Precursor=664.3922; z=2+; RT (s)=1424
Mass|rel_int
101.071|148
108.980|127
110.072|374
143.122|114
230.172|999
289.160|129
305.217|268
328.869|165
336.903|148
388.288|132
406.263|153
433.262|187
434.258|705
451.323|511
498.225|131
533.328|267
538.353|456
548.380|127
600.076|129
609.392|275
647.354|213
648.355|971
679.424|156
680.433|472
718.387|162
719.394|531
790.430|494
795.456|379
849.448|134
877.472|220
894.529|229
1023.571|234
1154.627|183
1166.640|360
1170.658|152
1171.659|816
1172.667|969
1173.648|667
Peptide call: [TMTpro]-EVDAASK[TMTpro]
Confidence: 99%
Close rivals: none close
Chemical formula: C45[13C]14H100N10[15N]4O19 | Theoretical neutral mass: 1326.7640 Da | Precursor mass error: +4.4 ppm | Residues whose order the peaks leave open: none
Interpreted peaks:
m/z 305.217: intact tag
m/z 406.263: a1
m/z 434.258: b1
m/z 451.323: y1
m/z 533.328: b2
m/z 538.353: y2
m/z 609.392: y3
m/z 648.355: b3
m/z 680.433: y4
m/z 719.394: b4
m/z 790.430: b5
m/z 795.456: y5
m/z 877.472: b6
m/z 894.529: y6

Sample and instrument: Sample: Mus musculus. Protease used: trypsin. Mass spectrometer: Orbitrap Fusion Lumos.